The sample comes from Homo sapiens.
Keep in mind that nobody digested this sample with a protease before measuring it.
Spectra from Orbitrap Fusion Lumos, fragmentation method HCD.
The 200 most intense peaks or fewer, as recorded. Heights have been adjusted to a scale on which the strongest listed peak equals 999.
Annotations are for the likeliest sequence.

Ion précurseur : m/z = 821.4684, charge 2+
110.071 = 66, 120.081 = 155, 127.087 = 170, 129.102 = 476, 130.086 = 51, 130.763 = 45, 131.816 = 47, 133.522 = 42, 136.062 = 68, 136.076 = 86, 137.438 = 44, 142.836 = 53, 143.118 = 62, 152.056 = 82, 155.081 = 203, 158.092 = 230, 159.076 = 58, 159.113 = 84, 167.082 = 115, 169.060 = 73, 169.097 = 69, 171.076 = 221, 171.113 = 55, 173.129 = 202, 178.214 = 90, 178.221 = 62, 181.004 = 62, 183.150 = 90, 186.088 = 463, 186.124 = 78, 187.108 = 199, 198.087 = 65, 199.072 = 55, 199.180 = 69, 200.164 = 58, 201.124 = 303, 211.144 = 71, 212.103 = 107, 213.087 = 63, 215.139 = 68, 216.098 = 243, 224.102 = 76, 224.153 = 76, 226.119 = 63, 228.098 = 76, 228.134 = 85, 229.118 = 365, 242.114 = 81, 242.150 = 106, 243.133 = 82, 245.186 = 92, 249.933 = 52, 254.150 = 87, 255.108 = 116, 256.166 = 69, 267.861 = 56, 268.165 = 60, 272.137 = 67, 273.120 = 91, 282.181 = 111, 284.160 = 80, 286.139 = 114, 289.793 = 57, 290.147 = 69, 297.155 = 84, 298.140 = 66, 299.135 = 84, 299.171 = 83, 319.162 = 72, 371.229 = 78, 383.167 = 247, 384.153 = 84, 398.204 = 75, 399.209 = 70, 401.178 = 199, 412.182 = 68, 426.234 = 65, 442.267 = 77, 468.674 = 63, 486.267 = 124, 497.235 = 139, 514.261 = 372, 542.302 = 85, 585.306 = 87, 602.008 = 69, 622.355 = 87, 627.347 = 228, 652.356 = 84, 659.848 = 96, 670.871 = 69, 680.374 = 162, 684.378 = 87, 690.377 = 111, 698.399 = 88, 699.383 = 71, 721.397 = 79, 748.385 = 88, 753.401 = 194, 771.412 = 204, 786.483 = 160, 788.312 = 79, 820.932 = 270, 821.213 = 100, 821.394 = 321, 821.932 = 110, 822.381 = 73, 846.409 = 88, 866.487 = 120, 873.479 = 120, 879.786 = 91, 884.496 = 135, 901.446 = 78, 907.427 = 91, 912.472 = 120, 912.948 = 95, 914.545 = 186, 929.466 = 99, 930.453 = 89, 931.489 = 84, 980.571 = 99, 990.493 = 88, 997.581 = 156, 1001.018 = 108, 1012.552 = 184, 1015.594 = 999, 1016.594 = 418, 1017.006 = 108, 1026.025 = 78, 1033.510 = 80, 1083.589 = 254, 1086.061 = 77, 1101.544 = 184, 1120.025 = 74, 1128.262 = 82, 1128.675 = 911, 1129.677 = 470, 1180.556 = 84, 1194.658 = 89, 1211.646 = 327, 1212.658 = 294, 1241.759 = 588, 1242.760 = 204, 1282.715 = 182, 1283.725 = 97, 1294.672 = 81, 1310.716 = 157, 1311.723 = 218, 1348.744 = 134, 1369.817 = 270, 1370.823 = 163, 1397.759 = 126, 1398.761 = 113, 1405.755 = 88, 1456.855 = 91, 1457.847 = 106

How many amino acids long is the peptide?
15 residues in total.

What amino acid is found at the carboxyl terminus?
Leucine or isoleucine, written L/I.

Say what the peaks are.
y2 +LL = 245.186 | y7 = 786.483 | y8 +Q = 914.545 | y9 +T = 1015.594 | y10 +I = 1128.675 | y11 +L = 1241.759 | y12 +Q = 1369.817 | y13 +S = 1456.855 | b2 +NA = 186.088 | b3 +S = 273.120 | b4 +Q = 401.178 | b5 +L = 514.261 | b6 +I = 627.347 | b9 +TQR = 1012.552 | b10 +A = 1083.589 | b10++ = 542.302 | b11 +Q = 1211.646 | b12 +V = 1310.716 | b13 +S = 1397.759 | b13++ = 699.383 | y9-H2O = 997.581 | b2-NH3 = 169.060 | b3-H2O = 255.108 | b4-H2O = 383.167 | b4-NH3 = 384.153 | b5-NH3 = 497.235 | b13-H2O++ = 690.377 | a2 = 158.092 | a5 = 486.267 | int. AS = 159.076 | int. VS-CO = 159.113 | int. VS-H2O = 169.097 | int. SL-CO = 173.129 | int. VS = 187.108 | int. SQ-H2O = 198.087 | int. SL = 201.124 | int. IT = 215.139 | int. SQ = 216.098 | int. QV = 228.134 | int. QL = 242.150 | int. AQV = 299.171 | int. SQLI = 442.267 | y9 isotope = 1016.594 | y10 isotope = 1129.677 | b11 isotope = 1212.658 | y11 isotope = 1242.760 | b12 isotope = 1311.723 | y12 isotope = 1370.823 | b13 isotope = 1398.761 | y13 isotope = 1457.847

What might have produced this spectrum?
NASQLITQRAQVSLL - secure, 99%

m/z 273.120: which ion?
The ion b3 accounts for m/z 273.120: the first 3 residues (NAS), charge 1+.

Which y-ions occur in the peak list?
y2, y7, y8, y9, y10, y11, y12 and y13.